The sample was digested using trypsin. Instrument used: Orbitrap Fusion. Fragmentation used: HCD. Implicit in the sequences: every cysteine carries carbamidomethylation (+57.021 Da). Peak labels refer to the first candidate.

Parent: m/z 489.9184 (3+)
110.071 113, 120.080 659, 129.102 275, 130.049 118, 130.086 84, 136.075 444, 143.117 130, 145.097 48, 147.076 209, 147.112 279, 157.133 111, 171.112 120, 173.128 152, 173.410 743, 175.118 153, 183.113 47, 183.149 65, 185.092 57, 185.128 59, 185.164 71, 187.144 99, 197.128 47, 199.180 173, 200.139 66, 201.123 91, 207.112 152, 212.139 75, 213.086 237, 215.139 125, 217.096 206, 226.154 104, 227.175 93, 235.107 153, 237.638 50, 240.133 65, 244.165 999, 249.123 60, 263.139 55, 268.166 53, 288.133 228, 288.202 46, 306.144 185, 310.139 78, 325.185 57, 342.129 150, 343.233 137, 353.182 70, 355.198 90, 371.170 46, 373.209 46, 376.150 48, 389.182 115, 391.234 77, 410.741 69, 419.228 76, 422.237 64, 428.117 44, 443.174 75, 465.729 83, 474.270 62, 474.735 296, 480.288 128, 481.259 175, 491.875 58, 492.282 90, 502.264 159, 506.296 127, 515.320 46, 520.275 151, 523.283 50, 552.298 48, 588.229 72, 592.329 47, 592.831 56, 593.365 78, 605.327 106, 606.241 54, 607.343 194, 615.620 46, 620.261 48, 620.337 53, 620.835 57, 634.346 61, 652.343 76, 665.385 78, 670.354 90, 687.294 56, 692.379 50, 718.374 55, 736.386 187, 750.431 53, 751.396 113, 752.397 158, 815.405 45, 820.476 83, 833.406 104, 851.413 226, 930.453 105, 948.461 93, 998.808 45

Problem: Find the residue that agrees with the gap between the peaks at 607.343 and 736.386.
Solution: The gap comes to 129.043. The residue that fits is glutamate (E), residue mass 129.043.

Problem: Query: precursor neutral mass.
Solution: With 1.00728 as the proton mass, (m/z − 1.00728) × 3 = 1466.733 Da.

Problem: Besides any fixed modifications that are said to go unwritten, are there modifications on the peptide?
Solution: The answer is no.

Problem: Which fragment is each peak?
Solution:
147.112 → y1
244.165 → y2
343.233 → y3
506.296 → y4
607.343 → y5
736.386 → y6
851.413 → y7
948.461 → y8
474.735 → y8²⁺
235.107 → b2
306.144 → b3
419.228 → b4
520.275 → b5
129.102 → y1-H2O
130.086 → y1-NH3
226.154 → y2-H2O
718.374 → y6-H2O
833.406 → y7-H2O
930.453 → y8-H2O
465.729 → y8-H2O²⁺
217.096 → b2-H2O
288.133 → b3-H2O
502.264 → b5-H2O
207.112 → a2
391.234 → a4
492.282 → a5
157.133 → int AL-CO
185.092 → int PD-CO
185.128 → int AL
187.144 → int LT-CO
197.128 → int VP
213.086 → int PD
215.139 → int LT
263.139 → int YV
342.129 → int PDE
373.209 → int SALT
443.174 → int TPDE
606.241 → int PDETY
120.080 → immonium F
136.075 → immonium Y

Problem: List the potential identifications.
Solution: FSALTPDETYVPK
Probability: 0.99
Other candidates: none close

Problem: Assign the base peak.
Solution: The peak at m/z 244.165 is y2: the last 2 residues (PK), charge 1+.

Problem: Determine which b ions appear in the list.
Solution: b2, b3, b4 and b5.

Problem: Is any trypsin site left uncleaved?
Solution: No.

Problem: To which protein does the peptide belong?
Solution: Albumin (ALB, P02769, Bos taurus), residues 511 to 523.